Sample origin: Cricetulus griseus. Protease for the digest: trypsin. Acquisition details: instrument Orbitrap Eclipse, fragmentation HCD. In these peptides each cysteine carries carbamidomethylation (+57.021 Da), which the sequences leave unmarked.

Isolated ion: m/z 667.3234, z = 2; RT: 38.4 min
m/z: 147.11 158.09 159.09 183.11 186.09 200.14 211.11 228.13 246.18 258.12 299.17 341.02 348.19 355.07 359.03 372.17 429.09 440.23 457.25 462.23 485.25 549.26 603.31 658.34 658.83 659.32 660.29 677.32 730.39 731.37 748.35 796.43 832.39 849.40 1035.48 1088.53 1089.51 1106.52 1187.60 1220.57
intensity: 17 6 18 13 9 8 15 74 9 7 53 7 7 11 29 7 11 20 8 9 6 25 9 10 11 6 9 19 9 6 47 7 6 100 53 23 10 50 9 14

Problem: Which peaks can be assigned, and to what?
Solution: 147.11 = y1 +K; 348.19 = y3 +SN; 462.23 = y4 +N; 549.26 = y5 +S; 677.32 = y6 +Q; 748.35 = y7 +A; 849.40 = y8 +T; 1035.48 = y9 +W; 1106.52 = y10 +A; 1220.57 = y11 +N; 228.13 = b2 +IN; 299.17 = b3 +A; 485.25 = b4 +W; 660.29 = y6-NH3; 211.11 = b2-NH3; 200.14 = a2; 457.25 = a4; 158.09 = NA-CO internal; 186.09 = NA internal; 258.12 = AW internal; 372.17 = NAW internal; 159.09 = imm(W)

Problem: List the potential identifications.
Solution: {"INAWTAQSNSNK": "almost certain"}

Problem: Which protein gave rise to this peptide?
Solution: Lactadherin isoform X5 (Mfge8, A0A9J7JJT4), residues 380 to 391; the same sequence is also encoded elsewhere (other genes: 1).

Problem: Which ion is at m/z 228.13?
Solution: m/z: 228.13 | Ion: b2 | Description: the first 2 residues (IN), charge 1+

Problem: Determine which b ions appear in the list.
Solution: b2, b3 and b4.

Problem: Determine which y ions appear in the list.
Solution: y1, y3, y4, y5, y6, y7, y8, y9, y10 and y11.